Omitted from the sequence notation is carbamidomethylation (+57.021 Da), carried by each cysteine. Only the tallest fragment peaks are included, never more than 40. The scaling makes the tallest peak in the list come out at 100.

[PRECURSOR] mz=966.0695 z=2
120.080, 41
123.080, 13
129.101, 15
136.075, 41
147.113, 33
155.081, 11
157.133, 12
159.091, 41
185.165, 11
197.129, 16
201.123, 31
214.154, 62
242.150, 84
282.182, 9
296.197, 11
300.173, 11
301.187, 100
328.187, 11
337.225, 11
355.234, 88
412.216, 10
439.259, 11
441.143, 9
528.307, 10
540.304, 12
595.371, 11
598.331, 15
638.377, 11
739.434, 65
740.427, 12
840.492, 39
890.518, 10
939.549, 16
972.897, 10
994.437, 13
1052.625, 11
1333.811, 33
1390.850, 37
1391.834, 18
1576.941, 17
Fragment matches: {"y1 +K": 147.113, "y3 +PG": 301.187, "y7": 739.434, "y8 +T": 840.492, "y9 +V": 939.549, "y10 +L": 1052.625, "y13 +PAL": 1333.811, "y14 +G": 1390.850, "b2 +QL": 242.150, "b3 +L": 355.234, "b5 +WG": 598.331, "y1-18": 129.101, "y4-18": 412.216, "b3-18": 337.225, "a2": 214.154, "int(GP)": 155.081, "int(PV)": 197.129, "int(VT)": 201.123, "int(PAL)": 282.182, "int(LW)": 300.173, "int(PVLE)": 439.259, "imm(W)": 159.091}
Possible sequences:
  QLLWGPALLVTPVLEPGK	near certain
Chemical formula: C93H151N21O23; Monoisotopic mass: 1930.1292 Da; Matched intensity: 73%; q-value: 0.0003; Protein's organism: Rattus norvegicus; Order not fixed by the main ion series: Q1-L2, P6-L8, P12-E15, P16-G17

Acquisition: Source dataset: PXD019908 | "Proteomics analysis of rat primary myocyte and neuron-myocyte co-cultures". Derived from Rattus norvegicus. Digestion protease: trypsin. The data come from Q Exactive.